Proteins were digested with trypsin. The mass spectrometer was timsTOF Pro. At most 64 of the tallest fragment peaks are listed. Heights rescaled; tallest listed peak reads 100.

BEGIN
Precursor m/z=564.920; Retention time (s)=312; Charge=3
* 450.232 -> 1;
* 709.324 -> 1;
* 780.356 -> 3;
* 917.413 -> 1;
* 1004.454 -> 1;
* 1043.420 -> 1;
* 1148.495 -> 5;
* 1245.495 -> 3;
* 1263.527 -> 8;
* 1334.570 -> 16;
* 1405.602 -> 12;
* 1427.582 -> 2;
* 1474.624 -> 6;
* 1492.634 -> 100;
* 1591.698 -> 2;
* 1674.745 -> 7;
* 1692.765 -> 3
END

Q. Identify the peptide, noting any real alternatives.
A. TVSAADGSSHAC[Carbamidomethyl]VSDTK
Probability: 99%
Other candidates: -

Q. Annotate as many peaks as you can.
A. 709.324 is y6, 780.356 is y7, 917.413 is y8, 1004.454 is y9, 1148.495 is y11, 1263.527 is y12, 1334.570 is y13, 1405.602 is y14, 1492.634 is y15, 1591.698 is y16, 1474.624 is y15-18, 1427.582 is b15-18

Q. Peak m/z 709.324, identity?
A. Peak m/z 709.324 -> y6: the last 6 residues (CVSDTK), charge 1+.